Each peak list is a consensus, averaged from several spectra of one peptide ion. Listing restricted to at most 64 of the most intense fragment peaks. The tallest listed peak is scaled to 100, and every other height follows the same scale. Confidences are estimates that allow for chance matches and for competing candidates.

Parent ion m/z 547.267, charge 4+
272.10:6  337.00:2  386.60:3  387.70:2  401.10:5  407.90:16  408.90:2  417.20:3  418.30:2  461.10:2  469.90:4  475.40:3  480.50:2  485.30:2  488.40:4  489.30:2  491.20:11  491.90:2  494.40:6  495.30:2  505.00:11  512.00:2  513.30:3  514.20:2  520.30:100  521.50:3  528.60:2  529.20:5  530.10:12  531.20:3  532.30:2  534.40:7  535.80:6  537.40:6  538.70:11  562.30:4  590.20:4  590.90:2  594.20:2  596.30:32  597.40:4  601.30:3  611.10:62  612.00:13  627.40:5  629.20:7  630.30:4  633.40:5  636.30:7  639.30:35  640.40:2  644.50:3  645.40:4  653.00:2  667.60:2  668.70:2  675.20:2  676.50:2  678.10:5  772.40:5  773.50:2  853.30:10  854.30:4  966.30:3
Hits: {"C[Pyro-carbamidomethyl]QEEVSHIPDVHPGAFRPK": "firm"}
PTMs: cyclised carbamidomethylation on C1
Intensity explained: 67%
Taxon: Rattus norvegicus
Residues whose order the peaks leave open: C1-Q2, V11-H12, P13-K19
Fragment assignments:
272.10:6[b(2)]  337.00:2[unknown]  386.60:3[unknown]  387.70:2[unknown]  401.10:5[b(3)]  407.90:16[y(11)^3]  408.90:2[unknown]  417.20:3[unknown]  418.30:2[unknown]  461.10:2[unknown]  469.90:4[unknown]  475.40:3[unknown]  480.50:2[unknown]  485.30:2[unknown]  488.40:4[unknown]  489.30:2[unknown]  491.20:11[y(13)^3]  491.90:2[unknown]  494.40:6[unknown]  495.30:2[unknown]  505.00:11[y(9)^2]  512.00:2[unknown]  513.30:3[unknown]  514.20:2[unknown]  520.30:100[y(14)^3]  521.50:3[unknown]  528.60:2[unknown]  529.20:5[unknown]  530.10:12[b(4)]  531.20:3[b(4) M+1]  532.30:2[unknown]  534.40:7[unknown]  535.80:6[unknown]  537.40:6[unknown]  538.70:11[unknown]  562.30:4[y(10)^2]  590.20:4[unknown]  590.90:2[unknown]  594.20:2[unknown]  596.30:32[y(16)^3 or b(16)^3]  597.40:4[unknown]  601.30:3[unknown]  611.10:62[y(11)^2]  612.00:13[unknown]  627.40:5[unknown]  629.20:7[b(5)]  630.30:4[unknown]  633.40:5[unknown]  636.30:7[unknown]  639.30:35[b(11)^2 or y(17)^3]  640.40:2[unknown]  644.50:3[unknown]  645.40:4[unknown]  653.00:2[unknown]  667.60:2[unknown]  668.70:2[unknown]  675.20:2[unknown]  676.50:2[unknown]  678.10:5[unknown]  772.40:5[y(7)]  773.50:2[y(7) M+1]  853.30:10[b(7)]  854.30:4[b(7) M+1]  966.30:3[b(8)]

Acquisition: Species of origin: Rattus norvegicus. Fragmentation: CID. Fragment tolerance: 0.5 m/z.